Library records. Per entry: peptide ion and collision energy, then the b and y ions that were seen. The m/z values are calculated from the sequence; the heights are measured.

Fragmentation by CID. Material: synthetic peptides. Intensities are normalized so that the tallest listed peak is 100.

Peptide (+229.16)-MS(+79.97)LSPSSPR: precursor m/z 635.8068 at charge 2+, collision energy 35
272.1717	15	y2
359.2037	6	y3
361.2107	9	b1
372.2060	3	y7++
446.2358	4	y4
528.2090	12	b2
543.2885	100	y5
630.3206	13	y6
728.3251	9	b4
743.4046	45	y7
825.3779	3	b5
910.4030	3	y8
912.4099	2	b6
999.4420	4	b7
1096.4948	5	b8

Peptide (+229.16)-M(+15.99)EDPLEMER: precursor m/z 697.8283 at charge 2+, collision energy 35
377.2056	1	b1
435.2020	8	y3
506.2482	3	b2
621.2751	67	b3
677.3287	1	y5
774.3815	100	y6
831.4120	2	b5
889.4084	4	y7
960.4546	7	b6
1018.4510	2	y8
1091.4950	1	b7
1220.5376	4	b8

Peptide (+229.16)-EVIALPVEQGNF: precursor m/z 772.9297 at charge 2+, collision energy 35
337.1506	1	y3
458.2812	3	b2
465.2092	4	y4
571.3653	12	b3
594.2518	9	y5
642.4024	15	b4
755.4865	100	b5
790.3730	72	y7
903.4570	12	y8
951.6076	20	b7
974.4942	8	y9
1080.6503	12	b8
1087.5782	2	y10
1208.7089	5	b9
1265.7302	2	b10

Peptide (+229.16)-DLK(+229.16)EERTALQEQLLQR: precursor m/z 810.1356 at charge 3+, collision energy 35
345.1971	11	b1
408.2732	2	b3++
416.2616	2	y3
458.2812	4	b2
472.7945	4	b4++
529.3456	4	y4
537.3158	4	b5++
600.3408	5	y10++
615.3663	8	b6++
657.4042	25	y5
665.8902	6	b7++
678.3913	30	y11++
701.4088	8	b8++
742.9126	100	y12++
757.9507	13	b9++
786.4468	7	y6
815.5391	5	b3
821.9800	10	b10++
886.5013	30	b11++
914.5054	8	y7
944.5817	35	b4
950.5306	37	b12++
986.0629	6	y14++
1007.0727	25	b13++
1027.5895	6	y8
1042.6049	31	y15++
1063.6147	18	b14++
1073.6243	11	b5
1098.6266	12	y9
1127.6440	44	b15++
1199.6743	12	y10
1355.7754	1	y11

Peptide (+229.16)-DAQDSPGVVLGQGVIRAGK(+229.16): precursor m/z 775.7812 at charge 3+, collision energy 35
345.1971	15	b1
376.2757	5	y1
416.2343	8	b2
433.2972	9	y2
465.3083	3	y7++
504.3343	12	y3
529.3376	3	y8++
544.2928	12	b3
557.8483	3	y9++
614.3904	9	y10++
659.3198	100	b4
660.4354	30	y4
663.9246	6	y11++
713.4588	5	y12++
741.9695	8	y13++
746.3518	21	b5
790.4959	21	y14++
834.0119	77	y15++
872.5879	3	y6
891.5254	6	y16++
900.4260	9	b7
911.5046	8	b16++
929.6094	6	y7
947.0232	9	b17++
955.5547	11	y17++
975.5339	3	b18++
991.0732	15	y18++
999.4944	11	b8
1057.6680	2	y8
1098.5629	12	b9
1114.6895	14	y9
1211.6470	6	b10
1227.7734	8	y10
1268.6685	2	b11
1326.8419	5	y11

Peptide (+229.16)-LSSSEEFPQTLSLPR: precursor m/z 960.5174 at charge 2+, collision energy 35
272.1717	2	y2
343.2543	18	b1
385.2558	3	y3
430.2863	13	b2
456.2691	1	y8++
472.2878	12	y4
517.3184	12	b3
585.3719	10	y5
604.3503	13	b4
686.4196	11	y6
733.3929	39	b5
814.4781	5	y7
862.4355	94	b6
911.5309	99	y8
1009.5040	100	b7
1058.5994	68	y9
1106.5568	3	b8
1187.6418	39	y10
1234.6154	13	b9
1316.6844	17	y11
1335.6630	7	b10
1403.7166	21	y12
1448.7471	12	b11
1490.7485	25	y13
1535.7791	9	b12
1577.7805	65	y14
1648.8632	10	b13
1745.9159	6	b14

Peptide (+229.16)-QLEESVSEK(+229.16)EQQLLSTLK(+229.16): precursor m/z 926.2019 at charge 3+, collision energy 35
339.2234	5	y4++
358.2288	19	b1
376.2757	85	y1
471.3128	14	b2
489.3598	29	y2
580.3660	1	y8++
590.4075	30	y3
600.3555	32	b3
644.8873	4	y9++
677.4395	74	y4
729.3980	27	b4
744.9191	37	b9++
790.5236	70	y5
809.4404	45	b10++
816.4301	32	b5
823.5163	43	y10++
873.4697	69	b11++
888.0376	24	y11++
903.6076	74	y6
915.4985	19	b6
931.5536	4	y12++
937.4990	100	b12++
981.0878	24	y13++
994.0410	79	b13++
1002.5305	10	b7
1024.6038	46	y14++
1031.6663	24	y7
1050.5831	88	b14++
1089.1251	25	y15++
1094.0991	23	b15++
1131.5731	24	b8
1144.6229	17	b16++
1153.6464	21	y16++
1159.7247	24	y8
1201.1649	25	b17++
1210.1885	33	y17++
1288.7673	17	y9
1488.8311	5	b9
1617.8735	4	b10
1646.0253	2	y10
1745.9321	1	b11
1862.0999	2	y12

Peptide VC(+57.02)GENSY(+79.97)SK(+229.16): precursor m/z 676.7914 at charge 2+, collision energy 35
260.1064	17	b2
317.1278	6	b3
376.2757	29	y1
397.1884	3	y4++
446.1704	36	b4
454.2098	4	y5++
463.3078	59	y2
547.2419	24	y7++
560.2133	27	b5
627.2572	100	y8++
647.2454	61	b6
706.3374	48	y3
793.3694	59	y4
890.2750	20	b7
907.4124	63	y5
977.3071	6	b8
1036.4550	4	y6
1093.4764	62	y7

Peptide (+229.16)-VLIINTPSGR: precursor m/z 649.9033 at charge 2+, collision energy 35
232.1404	1	y2
259.1401	2	y5++
329.2386	60	b1
416.2252	18	y4
442.3227	58	b2
517.2729	9	y5
555.4067	62	b3
631.3158	27	y6
668.4908	28	b4
744.3999	57	y7
782.5338	31	b5
857.4839	53	y8
883.5814	35	b6
970.5680	100	y9
1067.6663	3	b8
1124.6876	6	b9

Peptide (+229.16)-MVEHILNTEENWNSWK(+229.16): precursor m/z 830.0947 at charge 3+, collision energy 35
361.2107	2	b1
363.6939	24	b4++
376.2757	40	y1
420.2360	16	b5++
460.2791	4	b2
475.2583	2	y5++
476.7780	17	b6++
532.2798	1	y6++
533.7995	23	b7++
562.3550	50	y2
584.3233	12	b8++
589.3217	14	b3
649.3871	72	y3
661.3223	2	y8++
711.8462	3	y9++
713.3659	47	b10++
726.3806	29	b4
763.4300	79	y4
768.8677	4	y10++
770.3874	100	b11++
839.4647	18	b5
863.4270	49	b12++
881.9517	3	y12++
920.4485	36	b13++
949.5093	30	y5
950.4812	15	y13++
952.5488	21	b6
963.9645	51	b14++
1057.0042	26	b15++
1063.5522	24	y6
1064.5366	12	y15++
1066.5917	9	b7
1167.6394	5	b8
1192.5948	22	y7
1296.6819	3	b9
1321.6375	8	y8
1422.6851	5	y9
1425.7245	5	b10
1536.7280	7	y10
1539.7675	2	b11
1649.8121	2	y11

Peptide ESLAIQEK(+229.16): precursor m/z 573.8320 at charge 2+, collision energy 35
330.1660	5	b3
373.7341	5	y4++
376.2757	33	y1
401.2031	13	b4
409.2527	5	y5++
465.7947	17	y6++
505.3183	44	y2
509.3107	2	y7++
514.2871	23	b5
633.3769	100	y3
642.3457	10	b6
746.4610	30	y4
771.3883	8	b7
817.4981	11	y5